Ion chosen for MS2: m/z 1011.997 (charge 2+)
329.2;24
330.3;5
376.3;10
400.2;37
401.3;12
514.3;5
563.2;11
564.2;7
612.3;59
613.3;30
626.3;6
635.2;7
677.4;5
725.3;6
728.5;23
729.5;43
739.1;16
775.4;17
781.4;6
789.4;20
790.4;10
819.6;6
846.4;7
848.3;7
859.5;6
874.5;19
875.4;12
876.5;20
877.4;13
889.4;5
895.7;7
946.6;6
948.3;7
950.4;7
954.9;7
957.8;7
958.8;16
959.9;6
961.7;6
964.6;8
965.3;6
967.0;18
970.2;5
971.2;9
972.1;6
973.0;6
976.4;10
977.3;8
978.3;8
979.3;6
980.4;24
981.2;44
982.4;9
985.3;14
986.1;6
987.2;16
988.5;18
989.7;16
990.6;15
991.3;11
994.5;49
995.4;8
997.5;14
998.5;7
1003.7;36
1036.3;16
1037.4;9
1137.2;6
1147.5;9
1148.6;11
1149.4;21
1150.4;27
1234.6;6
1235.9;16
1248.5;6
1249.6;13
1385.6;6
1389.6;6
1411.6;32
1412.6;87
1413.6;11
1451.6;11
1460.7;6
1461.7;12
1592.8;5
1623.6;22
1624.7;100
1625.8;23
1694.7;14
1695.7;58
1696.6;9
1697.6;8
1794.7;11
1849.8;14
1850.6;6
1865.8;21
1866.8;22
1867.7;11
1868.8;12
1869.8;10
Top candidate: (tmt)-VAPDYVLC(cam)SPEMQER [99%]
Chemical formula: C84[13C]4H140N21[15N]O28S2; Explained intensity: 26%; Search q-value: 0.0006; Termini: one end was not made by the enzyme
Fragment matches: y4 563.2, y6 789.4, y8 1036.3, y9 1149.4, y10 1248.5, y11 1411.6, y13 1623.6, y14 1694.7, b1 329.2, b2 400.2, b4 612.3, b5 775.4, b6 874.5, b8 1147.5, b9 1234.6, b11 1460.7, a6 846.4, b2+i 401.3, b4+i 613.3, y6+i 790.4, b6+i 875.4, y8+i 1037.4

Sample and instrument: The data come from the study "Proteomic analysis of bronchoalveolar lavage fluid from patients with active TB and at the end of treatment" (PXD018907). The sample was obtained from Homo sapiens. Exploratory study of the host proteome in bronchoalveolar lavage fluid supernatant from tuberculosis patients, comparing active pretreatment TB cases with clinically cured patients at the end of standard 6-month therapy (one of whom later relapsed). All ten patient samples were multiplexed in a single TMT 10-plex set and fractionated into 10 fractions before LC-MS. Recorded for this sample: material: bronchoalveolar lavage fluid supernatant; mixed groups: active TB pretreatment and end of treatment in one TMT set; extract: albumin and IgG depleted, C18 StageTip fractionated peptides; fraction: fraction 3. The digestion used trypsin. Acquisition details: instrument Orbitrap Fusion Lumos, fragmentation CID. Fragments were measured at unit resolution, so match them within 0.5 m/z.